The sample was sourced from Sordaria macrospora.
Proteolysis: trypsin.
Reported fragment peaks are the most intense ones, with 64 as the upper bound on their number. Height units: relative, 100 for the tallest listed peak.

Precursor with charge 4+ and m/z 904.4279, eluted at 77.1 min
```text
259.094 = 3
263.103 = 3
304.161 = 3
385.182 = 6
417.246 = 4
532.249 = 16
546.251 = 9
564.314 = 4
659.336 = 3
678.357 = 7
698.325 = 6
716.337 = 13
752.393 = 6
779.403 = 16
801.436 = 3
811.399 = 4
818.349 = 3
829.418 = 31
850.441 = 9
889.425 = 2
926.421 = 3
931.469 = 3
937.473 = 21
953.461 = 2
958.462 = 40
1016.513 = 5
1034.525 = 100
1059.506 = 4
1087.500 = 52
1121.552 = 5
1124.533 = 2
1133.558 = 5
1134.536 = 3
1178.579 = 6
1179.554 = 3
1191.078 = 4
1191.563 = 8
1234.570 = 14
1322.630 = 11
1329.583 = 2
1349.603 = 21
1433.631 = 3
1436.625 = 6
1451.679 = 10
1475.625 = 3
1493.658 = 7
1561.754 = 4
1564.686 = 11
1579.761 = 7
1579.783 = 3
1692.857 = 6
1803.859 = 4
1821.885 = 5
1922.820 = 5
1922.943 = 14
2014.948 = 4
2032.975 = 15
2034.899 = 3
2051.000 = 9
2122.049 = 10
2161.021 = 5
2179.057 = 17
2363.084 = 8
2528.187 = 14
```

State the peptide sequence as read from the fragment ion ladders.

Neutral precursor mass: 3613.682 Da, from m/z 904.4279 at charge 4+.

Reading the y ions from the C-terminus, with water plus a proton (19.018) as the start:
y2 304.161: +285.143 = possibly E + R, or V + W
y3 417.246: +113.085 = L/I
y4 564.314: +147.068 = F
y5 678.357: +114.043 = N
y6 779.403: +101.046 = T
y7 850.441: +71.038 = A
y8 937.473: +87.032 = S
y9 1034.525: +97.052 = P
y10 1121.552: +87.027 = S
y11 1178.579: +57.027 = G
y13 1322.630: +144.051 = possibly G + S
y14 1451.679: +129.049 = E
y15 1579.761: +128.082 = K
y16 1692.857: +113.096 = L/I
y17 1821.885: +129.028 = E
y18 1922.943: +101.058 = T
y19 2051.000: +128.057 = Q
y20 2122.049: +71.049 = A
y21 2179.057: +57.008 = G
y? 2528.187: +349.130 = possibly W + Y
Intact peptide (MH+) less the final y ion: 1086.50 = an open gap

b series, N-terminal end first, starting from the mass of a proton (1.007):
b? 385.182: +384.175 = an open gap
b? 532.249: +147.067 = F
b? 716.337: +184.088 = possibly P + S
b? 829.418: +113.081 = L/I
b? 958.462: +129.044 = E
b? 1087.500: +129.038 = E
b? 1234.570: +147.070 = F
b? 1349.603: +115.033 = D
b? 1436.625: +87.022 = S
b? 1493.658: +57.033 = G
b? 1564.686: +71.028 = A
b? 1922.820: +358.134 = an open gap

The steps fix [384.175 Da]F[184.088 Da]LEEFDSGAQTELKE[144.051 Da]GSPSATNFL[285.143 Da], where a mass stands for residues that they leave open. Mass does not tell L from I, so L stands for either.

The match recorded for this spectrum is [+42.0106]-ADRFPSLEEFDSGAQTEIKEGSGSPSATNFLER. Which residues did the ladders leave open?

384.175: [+42.0106]-ADR, 384.176 by calculation
184.088: PS, 184.085 by calculation
144.051: GS, 144.053 by calculation
285.143: ER, 285.144 by calculation
Its calculated mass is 3613.681 Da, and the precursor gives 3613.682.

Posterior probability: 0.99
Ion assignments:
304.161,y2
417.246,y3
564.314,y4
678.357,y5
779.403,y6
850.441,y7
937.473,y8
1034.525,y9
1121.552,y10
1178.579,y11
1322.630,y13
1451.679,y14
1579.761,y15
1692.857,y16
1821.885,y17
1922.943,y18
2051.000,y19
2122.049,y20
2179.057,y21
1133.558,y22++
2528.187,y24
385.182,b3
532.249,b4
716.337,b6
829.418,b7
958.462,b8
1087.500,b9
1234.570,b10
1349.603,b11
1436.625,b12
1493.658,b13
1564.686,b14
1922.820,b17
1016.513,y9-H2O
1561.754,y15-H2O
953.461,y18-NH3++
2032.975,y19-H2O
1124.533,y22-H2O++
2363.084,y23-H2O
698.325,b6-H2O
811.399,b7-H2O
1475.625,b13-H2O
1059.506,a9
259.094,internal-EE
263.103,internal-FD